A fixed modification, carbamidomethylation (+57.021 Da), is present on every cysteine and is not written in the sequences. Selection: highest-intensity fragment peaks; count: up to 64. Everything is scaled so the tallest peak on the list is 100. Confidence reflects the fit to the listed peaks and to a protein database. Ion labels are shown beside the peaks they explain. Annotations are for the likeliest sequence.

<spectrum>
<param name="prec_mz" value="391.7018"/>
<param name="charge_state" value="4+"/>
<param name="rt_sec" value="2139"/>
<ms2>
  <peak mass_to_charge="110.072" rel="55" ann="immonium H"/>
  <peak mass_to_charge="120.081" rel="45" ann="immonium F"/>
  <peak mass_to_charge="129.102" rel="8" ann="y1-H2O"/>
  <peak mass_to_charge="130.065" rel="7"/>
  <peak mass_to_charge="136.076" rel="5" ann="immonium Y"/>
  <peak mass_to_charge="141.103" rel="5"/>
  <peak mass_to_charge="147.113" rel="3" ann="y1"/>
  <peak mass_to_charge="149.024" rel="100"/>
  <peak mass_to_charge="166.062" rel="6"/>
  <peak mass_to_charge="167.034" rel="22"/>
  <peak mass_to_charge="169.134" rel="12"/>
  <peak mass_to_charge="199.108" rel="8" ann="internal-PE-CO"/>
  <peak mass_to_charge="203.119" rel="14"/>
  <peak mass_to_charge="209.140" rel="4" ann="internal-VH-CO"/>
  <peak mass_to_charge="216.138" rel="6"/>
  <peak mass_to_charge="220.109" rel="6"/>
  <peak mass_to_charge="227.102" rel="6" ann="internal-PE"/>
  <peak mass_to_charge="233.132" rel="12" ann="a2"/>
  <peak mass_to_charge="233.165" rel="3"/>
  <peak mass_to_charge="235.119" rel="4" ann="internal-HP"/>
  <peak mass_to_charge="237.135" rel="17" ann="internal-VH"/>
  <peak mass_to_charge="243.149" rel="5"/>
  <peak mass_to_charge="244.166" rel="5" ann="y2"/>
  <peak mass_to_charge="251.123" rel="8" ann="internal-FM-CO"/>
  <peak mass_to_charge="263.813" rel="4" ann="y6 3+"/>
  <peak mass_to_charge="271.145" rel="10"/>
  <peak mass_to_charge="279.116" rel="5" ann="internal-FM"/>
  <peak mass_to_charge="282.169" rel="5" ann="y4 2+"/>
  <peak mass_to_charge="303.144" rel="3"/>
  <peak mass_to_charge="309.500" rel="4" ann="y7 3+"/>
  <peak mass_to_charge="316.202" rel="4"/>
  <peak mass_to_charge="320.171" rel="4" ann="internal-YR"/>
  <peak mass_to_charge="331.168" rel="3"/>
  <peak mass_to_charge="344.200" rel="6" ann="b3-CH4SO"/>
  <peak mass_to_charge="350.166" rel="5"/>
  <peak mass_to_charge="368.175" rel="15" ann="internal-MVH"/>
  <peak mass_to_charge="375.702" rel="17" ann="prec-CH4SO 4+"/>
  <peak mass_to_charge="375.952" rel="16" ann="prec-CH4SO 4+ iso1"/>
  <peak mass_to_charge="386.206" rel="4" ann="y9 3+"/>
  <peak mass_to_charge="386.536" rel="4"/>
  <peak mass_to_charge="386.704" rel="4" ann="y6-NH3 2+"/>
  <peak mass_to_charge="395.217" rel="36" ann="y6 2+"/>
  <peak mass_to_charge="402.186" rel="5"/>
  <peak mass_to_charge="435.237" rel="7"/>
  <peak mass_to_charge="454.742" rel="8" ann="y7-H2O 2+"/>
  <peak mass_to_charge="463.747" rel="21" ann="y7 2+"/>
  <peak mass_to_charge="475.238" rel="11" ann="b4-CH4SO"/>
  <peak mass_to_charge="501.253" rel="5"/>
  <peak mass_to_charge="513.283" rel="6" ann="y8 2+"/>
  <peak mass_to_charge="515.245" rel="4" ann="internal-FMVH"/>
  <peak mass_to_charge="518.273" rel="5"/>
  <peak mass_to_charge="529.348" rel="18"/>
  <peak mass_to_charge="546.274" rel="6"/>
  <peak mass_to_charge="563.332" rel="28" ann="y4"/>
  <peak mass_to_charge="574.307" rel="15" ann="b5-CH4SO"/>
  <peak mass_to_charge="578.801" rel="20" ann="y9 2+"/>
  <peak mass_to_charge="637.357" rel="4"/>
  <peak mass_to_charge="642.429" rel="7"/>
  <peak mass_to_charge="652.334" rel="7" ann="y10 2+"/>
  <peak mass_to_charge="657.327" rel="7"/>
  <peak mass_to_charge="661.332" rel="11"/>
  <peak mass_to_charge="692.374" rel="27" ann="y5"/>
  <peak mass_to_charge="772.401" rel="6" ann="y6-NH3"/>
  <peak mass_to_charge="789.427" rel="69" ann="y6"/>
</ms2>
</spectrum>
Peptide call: M[+15.9949]LFMVHPEYRPK - 98%
Mass error: +2.8 ppm | From protein: Casein kinase II subunit beta (CSNK2B, P67870) | Protein positions: 166-177 | Stretches of unproven order: M1-L2, Y9-R10

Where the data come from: Organism of origin: Homo sapiens. MS/MS fragmentation: HCD.